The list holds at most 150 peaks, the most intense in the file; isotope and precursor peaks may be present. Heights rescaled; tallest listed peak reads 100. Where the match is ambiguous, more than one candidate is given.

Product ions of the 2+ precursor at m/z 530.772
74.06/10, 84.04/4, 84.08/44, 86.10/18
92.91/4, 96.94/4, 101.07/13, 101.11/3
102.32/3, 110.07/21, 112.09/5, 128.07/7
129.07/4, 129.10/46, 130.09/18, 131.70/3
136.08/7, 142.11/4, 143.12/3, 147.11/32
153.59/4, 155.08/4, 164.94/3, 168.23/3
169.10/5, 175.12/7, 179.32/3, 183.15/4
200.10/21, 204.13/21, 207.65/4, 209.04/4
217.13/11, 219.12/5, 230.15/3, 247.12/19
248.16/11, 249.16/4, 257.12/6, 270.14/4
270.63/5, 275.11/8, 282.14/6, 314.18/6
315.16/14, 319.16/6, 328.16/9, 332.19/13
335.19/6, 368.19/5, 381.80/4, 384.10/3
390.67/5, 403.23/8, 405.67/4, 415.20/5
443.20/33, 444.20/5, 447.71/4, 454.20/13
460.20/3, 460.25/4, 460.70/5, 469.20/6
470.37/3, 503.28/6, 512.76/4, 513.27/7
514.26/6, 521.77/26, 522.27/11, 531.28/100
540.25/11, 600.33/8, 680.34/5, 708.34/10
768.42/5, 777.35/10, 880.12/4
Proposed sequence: QAMNIEGLGK
Conf.: good
Other candidates: none in contention
PTMs: none | Formula: C44H77N13O15S | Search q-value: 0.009 | Source protein: DNA ligase (ligA, A0A0K2GCN1) | Residues: 479-488 | Organism: Nitrospira moscoviensis | Neutral mass: 1059.529 Da
Peak annotations:
imm(E-H2O)	84.04
imm(K-NH3)	84.08
imm(L/I)	86.10
a1	101.07
imm(K)	101.11
y1-H2O	129.10
y1-NH3	130.09
y1	147.11
b2	200.10
y2	204.13
y5	503.28
parent-H2O^2	521.77
parent-H2O^2 iso1	522.27
b5-H2O	540.25

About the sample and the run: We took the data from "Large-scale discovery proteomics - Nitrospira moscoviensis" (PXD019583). The sample originates from Nitrospira moscoviensis. The proteins had been digested by trypsin. For these measurements the instrument was Q Exactive.